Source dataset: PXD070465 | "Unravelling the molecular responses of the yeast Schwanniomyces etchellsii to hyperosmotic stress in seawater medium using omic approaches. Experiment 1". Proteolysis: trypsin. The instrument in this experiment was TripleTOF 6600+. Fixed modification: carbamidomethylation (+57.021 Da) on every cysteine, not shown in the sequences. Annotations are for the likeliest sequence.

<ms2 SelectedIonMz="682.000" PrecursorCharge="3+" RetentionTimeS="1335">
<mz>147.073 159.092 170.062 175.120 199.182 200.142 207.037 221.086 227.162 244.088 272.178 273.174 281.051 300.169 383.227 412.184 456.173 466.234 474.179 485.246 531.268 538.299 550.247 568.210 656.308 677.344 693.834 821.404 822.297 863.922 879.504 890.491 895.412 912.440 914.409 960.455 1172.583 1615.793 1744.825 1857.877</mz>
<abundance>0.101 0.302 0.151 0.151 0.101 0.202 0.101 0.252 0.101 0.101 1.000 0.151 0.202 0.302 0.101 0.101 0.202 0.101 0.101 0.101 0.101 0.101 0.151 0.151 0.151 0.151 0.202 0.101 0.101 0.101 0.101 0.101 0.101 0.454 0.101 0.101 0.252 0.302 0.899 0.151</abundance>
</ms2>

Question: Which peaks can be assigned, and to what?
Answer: 175.120 y(1) +R, 656.308 y(5), 912.440 y(7) +QQ, 1172.583 y(9) +FL, 693.834 y(11)^2 +DV, 1615.793 y(13) +TQ, 1744.825 y(14) +E, 1857.877 y(15) +I, 300.169 b(2) +WI, 895.412 y(7)-NH3, 863.922 y(14)-H2O^2, 272.178 a(2), 159.092 imm. W

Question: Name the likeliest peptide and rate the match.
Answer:
1) WIETQDVFLQQHNTER | near certain

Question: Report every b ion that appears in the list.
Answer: b2.

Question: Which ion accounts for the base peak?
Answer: m/z 272.178 is a(2): the first 2 residues (WI), charge 1+, minus CO.